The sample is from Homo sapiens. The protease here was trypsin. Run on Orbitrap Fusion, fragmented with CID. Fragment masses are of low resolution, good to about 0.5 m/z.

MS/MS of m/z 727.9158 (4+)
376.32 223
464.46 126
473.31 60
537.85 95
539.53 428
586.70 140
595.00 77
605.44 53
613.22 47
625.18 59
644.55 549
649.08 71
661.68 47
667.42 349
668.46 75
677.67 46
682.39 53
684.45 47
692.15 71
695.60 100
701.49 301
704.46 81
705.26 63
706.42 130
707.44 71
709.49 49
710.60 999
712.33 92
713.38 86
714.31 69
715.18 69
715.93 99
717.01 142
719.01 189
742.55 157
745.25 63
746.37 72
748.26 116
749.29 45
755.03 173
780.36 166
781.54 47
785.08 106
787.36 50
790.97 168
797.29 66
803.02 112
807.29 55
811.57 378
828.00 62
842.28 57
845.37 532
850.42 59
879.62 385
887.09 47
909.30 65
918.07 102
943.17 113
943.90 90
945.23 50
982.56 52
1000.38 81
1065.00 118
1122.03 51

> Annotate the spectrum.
[(376.32, "y1 +K(+229.16)"), (539.53, "y2 +Y"), (667.42, "y3 +Q"), (780.36, "y4 +L"), (755.03, "y8²⁺"), (811.57, "y9²⁺ +L"), (918.07, "y11²⁺ +NV"), (982.56, "y12²⁺ +E"), (595.00, "b9²⁺"), (644.55, "b10²⁺ +V"), (879.62, "b12²⁺ +LK(+229.16)"), (943.90, "b13²⁺ +Q"), (1065.00, "b15²⁺ +NE"), (668.46, "y3 isotope"), (781.54, "y4 isotope")]

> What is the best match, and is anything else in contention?
(+229.16)-AEDTVTVENVLK(+229.16)QNELQYK(+229.16)
Certainty: good
Could also be: -

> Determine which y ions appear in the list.
y1, y2, y3, y4, y8, y9, y11 and y12.

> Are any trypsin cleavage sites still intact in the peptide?
Yes, 1: after K12.

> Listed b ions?
b9, b10, b12, b13 and b15.

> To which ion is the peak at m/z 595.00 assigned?
Assignment for m/z 595.00: b9²⁺, i.e. the first 9 residues (AEDTVTVEN), charge 2+.